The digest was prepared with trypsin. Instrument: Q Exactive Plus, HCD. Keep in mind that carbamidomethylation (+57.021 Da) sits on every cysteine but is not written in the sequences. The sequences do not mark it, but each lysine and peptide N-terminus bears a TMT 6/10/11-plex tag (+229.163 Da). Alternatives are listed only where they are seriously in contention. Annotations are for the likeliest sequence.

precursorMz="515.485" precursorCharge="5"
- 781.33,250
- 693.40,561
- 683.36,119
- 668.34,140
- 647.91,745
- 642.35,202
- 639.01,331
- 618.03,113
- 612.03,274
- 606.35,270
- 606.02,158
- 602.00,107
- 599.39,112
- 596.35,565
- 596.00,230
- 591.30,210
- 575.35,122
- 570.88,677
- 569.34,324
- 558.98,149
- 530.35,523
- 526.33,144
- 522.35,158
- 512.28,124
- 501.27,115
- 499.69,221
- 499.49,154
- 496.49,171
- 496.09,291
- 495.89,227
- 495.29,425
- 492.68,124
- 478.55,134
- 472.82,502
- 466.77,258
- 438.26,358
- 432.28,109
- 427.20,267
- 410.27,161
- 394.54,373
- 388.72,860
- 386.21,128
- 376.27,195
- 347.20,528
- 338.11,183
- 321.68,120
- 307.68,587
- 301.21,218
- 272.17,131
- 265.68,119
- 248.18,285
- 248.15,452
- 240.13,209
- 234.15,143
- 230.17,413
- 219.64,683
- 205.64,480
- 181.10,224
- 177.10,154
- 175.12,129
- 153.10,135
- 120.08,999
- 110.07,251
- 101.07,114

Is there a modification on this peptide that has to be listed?
Yes. What should be reported: phosphorylation on S9.

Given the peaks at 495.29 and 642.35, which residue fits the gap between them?
Gap 147.06: phenylalanine (F), residue mass 147.07.

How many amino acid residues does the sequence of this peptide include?
It contains 18 residues.

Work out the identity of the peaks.
y1 = 376.27 | y3 = 530.35 | y3²⁺ = 265.68 | y5²⁺ = 472.82 | y6²⁺ = 522.35 | y7²⁺ = 570.88 | y8²⁺ = 599.39 | y9²⁺ = 647.91 | y9³⁺ = 432.28 | y12³⁺ = 558.98 | y13³⁺ = 602.00 | b1 = 301.21 | b2 = 438.26 | b2²⁺ = 219.64 | b3 = 495.29 | b3²⁺ = 248.15 | b4 = 642.35 | b4²⁺ = 321.68 | b9³⁺ = 427.20 | b11³⁺ = 478.55 | b9-H3PO4²⁺ = 591.30 | b11-H3PO4²⁺ = 668.34 | a2 = 410.27 | precursor-H3PO4⁵⁺ = 495.89 | Q immonium = 101.07 | H immonium = 110.07 | F immonium = 120.08 | tag ion = 230.17 | precursor-H3PO4⁵⁺ iso1 = 496.09

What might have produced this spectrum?
AHGFQEGRS[+79.9663]PGPVGKPGK
ID confidence: high